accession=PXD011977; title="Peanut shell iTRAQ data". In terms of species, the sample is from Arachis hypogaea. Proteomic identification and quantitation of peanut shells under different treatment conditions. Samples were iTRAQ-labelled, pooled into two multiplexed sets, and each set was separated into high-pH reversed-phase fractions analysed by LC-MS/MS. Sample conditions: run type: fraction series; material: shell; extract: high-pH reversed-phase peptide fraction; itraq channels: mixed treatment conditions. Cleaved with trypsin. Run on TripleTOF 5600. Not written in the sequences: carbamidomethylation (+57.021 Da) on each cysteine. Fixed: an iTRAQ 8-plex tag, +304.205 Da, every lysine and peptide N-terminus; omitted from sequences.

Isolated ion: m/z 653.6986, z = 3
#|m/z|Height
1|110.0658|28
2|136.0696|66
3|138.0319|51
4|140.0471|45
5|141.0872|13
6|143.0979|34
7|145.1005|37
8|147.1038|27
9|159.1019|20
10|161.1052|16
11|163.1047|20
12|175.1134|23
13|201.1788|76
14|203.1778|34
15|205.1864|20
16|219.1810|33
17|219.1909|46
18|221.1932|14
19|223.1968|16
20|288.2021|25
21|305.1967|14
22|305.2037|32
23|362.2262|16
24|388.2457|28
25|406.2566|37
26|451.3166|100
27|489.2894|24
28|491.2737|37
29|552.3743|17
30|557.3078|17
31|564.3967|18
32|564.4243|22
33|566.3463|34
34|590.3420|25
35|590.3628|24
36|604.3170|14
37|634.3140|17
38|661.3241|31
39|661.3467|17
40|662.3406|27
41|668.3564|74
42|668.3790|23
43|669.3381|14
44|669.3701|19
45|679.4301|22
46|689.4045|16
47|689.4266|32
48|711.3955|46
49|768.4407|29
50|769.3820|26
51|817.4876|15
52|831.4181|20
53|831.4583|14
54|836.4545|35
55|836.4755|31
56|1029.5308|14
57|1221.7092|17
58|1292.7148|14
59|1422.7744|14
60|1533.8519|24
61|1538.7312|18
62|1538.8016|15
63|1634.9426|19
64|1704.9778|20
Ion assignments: y1 451.32, b2 491.27, b3 590.34, b4 689.40
Best match: ADVVVAADGSGN[+0.9840]FK 0.20; ADVVVAADGSGNFK at M+1 0.15
The extra dalton could be deamidation or an isotope peak.
Measured neutral mass: 1958.074 Da